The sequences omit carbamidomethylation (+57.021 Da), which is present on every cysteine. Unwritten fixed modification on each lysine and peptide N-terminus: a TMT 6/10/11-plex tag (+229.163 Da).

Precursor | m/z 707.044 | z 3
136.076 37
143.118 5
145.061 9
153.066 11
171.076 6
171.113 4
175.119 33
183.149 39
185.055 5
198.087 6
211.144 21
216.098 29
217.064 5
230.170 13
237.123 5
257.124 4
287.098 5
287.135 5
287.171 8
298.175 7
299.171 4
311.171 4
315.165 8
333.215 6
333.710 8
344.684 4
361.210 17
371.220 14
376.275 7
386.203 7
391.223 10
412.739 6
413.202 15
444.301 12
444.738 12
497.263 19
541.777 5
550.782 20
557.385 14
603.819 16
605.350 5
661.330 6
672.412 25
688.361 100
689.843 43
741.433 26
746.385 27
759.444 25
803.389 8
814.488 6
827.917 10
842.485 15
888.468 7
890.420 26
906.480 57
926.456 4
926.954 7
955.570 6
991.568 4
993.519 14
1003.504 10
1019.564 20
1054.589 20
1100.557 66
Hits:
1. TILDSM[Oxidation]IPLSDPSSLER (confident)
Mods: oxidation on M6 | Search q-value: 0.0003 | Protein: CBS domain-containing protein (DQK91_06750, A0A6P1ZIB9) | Position in protein: 68-84 | Organism: Oceanidesulfovibrio marinus
Marked peaks:
| m/z | ion |
|---|---|
| 688.361 | y6 |
| 1100.557 | y10 |
| 906.480 | b6 |
| 183.149 | internal IP-CO |
| 175.119 | y1 |
| 741.433 | b5-H2O |
| 890.420 | y8 |
| 672.412 | b4 |
| 759.444 | b5 |
| 211.144 | internal IP |
| 1019.564 | b7 |
| 550.782 | y10²⁺ |
| 842.485 | b6-CH4SO |
| 413.202 | internal PLSD |
| 557.385 | b3 |
| 230.170 | whole tag |
| 444.301 | b2 |
| 1003.504 | y9 |
| 803.389 | y7 |
| 298.175 | internal PLS |
| 888.468 | b6-H2O |
| 955.570 | b7-CH4SO |
| 287.135 | y2-NH3 |
| 541.777 | y10-H2O²⁺ |
| 344.684 | y6²⁺ |
| 991.568 | a7 |

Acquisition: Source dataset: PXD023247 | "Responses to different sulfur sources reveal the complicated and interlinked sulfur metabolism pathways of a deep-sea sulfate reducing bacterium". The analysed material came from Oceanidesulfovibrio marinus. Sample details: run type: fraction series; strain: CS1; material: cells. Proteins were digested with trypsin. The fragmentation method was HCD, and the measurements were made on Q Exactive Plus.